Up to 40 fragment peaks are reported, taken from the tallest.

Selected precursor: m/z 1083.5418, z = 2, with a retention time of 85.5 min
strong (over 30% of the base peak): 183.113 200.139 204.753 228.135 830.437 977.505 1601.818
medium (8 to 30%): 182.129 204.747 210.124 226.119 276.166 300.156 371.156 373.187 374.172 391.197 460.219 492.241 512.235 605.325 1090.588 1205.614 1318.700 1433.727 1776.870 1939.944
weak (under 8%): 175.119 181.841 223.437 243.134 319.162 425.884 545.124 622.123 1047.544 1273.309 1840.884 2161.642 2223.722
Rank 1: QVYSSPADIDIFPGAISETR, 0.99
Modifications: none
Mass error: +2.3 ppm
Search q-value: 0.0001
Measured neutral mass: 2165.069 Da
Annotated peaks: 175.119 y_1; 200.139 a_2; 210.124 b_2-H2O; 226.119 internal-PGA; 228.135 b_2; 276.166 y_2; 300.156 internal-ADI; 371.156 internal-SPAD; 373.187 b_3-H2O; 374.172 b_3-NH3; 391.197 b_3; 460.219 b_4-H2O; 492.241 y_4; 512.235 internal-PADID; 605.325 y_5; 830.437 y_8; 977.505 y_9; 1090.588 y_10; 1205.614 y_11; 1318.700 y_12; 1433.727 y_13; 1601.818 y_15

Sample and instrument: Digestion protease: trypsin. These spectra were measured on Q Exactive.